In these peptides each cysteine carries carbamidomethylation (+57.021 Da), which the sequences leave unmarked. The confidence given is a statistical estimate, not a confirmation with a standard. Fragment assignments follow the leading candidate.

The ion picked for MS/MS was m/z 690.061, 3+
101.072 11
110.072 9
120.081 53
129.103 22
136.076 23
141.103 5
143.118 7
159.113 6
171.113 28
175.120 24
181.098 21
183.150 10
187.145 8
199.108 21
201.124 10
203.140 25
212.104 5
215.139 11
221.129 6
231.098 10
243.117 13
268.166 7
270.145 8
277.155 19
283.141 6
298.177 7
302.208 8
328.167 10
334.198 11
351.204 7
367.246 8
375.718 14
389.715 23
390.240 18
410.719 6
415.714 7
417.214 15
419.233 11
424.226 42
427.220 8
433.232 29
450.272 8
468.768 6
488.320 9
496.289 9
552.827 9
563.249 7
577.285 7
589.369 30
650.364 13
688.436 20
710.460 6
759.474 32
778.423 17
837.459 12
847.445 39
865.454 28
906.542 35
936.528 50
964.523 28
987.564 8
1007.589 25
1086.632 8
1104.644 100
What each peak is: 175.120 [y1 +R]; 488.320 [y4 +SLL]; 589.369 [y5 +T]; 688.436 [y6 +V]; 759.474 [y7 +A]; 906.542 [y8 +F]; 1007.589 [y9 +T]; 1104.644 [y10 +P]; 552.827 [y10^2+]; 367.246 [b3 +PLR]; 496.289 [b4 +E]; 650.364 [b6 +PG]; 778.423 [b7 +Q]; 389.715 [b7^2+]; 865.454 [b8 +S]; 433.232 [b8^2+]; 964.523 [b9 +V]; 1086.632 [y10-H2O]; 847.445 [b8-H2O]; 424.226 [b8-H2O^2+]; 183.150 [a2]; 837.459 [a8]; 936.528 [a9]; 143.118 [int. AV-CO]; 171.113 [int. AV]; 181.098 [int. PT-H2O]; 199.108 [int. PT]; 201.124 [int. VT]; 283.141 [int. PGQ]; 298.177 [int. VPT]; 417.214 [int. PTFA]; 101.072 [immonium Q]; 120.081 [immonium F]
Best hit: PLREPGQSVPTFAVTSLLR, probability 99%
Molecular formula: C93H154N26O27
Share of listed intensity explained: 71%
Order not shown by the fragments: P1-R3, P5-G6, S16-L18

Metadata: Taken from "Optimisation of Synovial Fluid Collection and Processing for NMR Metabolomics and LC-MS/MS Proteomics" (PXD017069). The material is from Equus caballus. Sample details: material: synovial fluid; digestion: Lys-C then trypsin. Digestion protease: trypsin. Tandem mass spectra were obtained on Q Exactive.